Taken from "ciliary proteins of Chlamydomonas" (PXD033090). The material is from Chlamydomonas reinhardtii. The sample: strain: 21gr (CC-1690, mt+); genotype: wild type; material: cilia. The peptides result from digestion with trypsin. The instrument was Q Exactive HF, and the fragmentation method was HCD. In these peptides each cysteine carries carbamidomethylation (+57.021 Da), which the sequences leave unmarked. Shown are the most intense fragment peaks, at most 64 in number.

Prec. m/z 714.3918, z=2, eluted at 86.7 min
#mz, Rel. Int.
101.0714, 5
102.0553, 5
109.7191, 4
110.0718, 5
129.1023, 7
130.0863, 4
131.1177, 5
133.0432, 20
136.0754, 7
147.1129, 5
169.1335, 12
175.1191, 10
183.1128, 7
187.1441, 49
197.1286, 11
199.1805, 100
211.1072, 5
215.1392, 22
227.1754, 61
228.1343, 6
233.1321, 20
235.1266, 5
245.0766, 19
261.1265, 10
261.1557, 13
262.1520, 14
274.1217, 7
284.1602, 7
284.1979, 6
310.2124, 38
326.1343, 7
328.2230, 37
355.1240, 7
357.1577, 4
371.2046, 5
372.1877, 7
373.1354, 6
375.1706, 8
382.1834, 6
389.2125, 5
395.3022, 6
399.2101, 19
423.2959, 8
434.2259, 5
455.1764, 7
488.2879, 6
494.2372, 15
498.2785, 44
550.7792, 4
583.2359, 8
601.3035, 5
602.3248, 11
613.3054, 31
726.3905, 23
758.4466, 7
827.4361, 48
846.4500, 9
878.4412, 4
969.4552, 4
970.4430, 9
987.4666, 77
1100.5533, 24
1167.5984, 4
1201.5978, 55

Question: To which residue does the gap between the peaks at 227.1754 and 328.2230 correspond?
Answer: A residue mass of 101.0477, that of threonine (T), matches the observed gap of 101.0476.

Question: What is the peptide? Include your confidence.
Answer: LITLCTIDVHSR
Conf.: confident

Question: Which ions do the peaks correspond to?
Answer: 175.1191 is y1 +R, 262.1520 is y2 +S, 399.2101 is y3 +H, 498.2785 is y4 +V, 613.3054 is y5 +D, 726.3905 is y6 +I, 827.4361 is y7 +T, 987.4666 is y8 +C, 494.2372 is y8 2+, 1100.5533 is y9 +L, 550.7792 is y9 2+, 1201.5978 is y10 +T, 601.3035 is y10 2+, 227.1754 is b2 +LI, 328.2230 is b3 +T, 382.1834 is y3-NH3, 969.4552 is y8-H2O, 970.4430 is y8-NH3, 310.2124 is b3-H2O, 423.2959 is b4-H2O, 199.1805 is a2, 187.1441 is IT-CO internal, 197.1286 is IT-H2O internal, 215.1392 is IT internal, 274.1217 is LC internal, 357.1577 is TLC-H2O internal, 375.1706 is TLC internal, 110.0718 is immonium H, 133.0432 is immonium C(cam)

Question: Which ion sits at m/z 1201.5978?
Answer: Identity of m/z 1201.5978: y10 - the last 10 residues (TLCTIDVHSR), charge 1+.

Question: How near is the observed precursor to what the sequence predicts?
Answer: A theoretical m/z of 714.3874 puts the error at +6.2 ppm.

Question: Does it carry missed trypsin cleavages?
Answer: It has none.

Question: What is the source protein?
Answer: Dynein beta chain, flagellar outer arm (ODA4, Q39565), residues 1825 to 1836 (other genes whose proteins hold it: 1).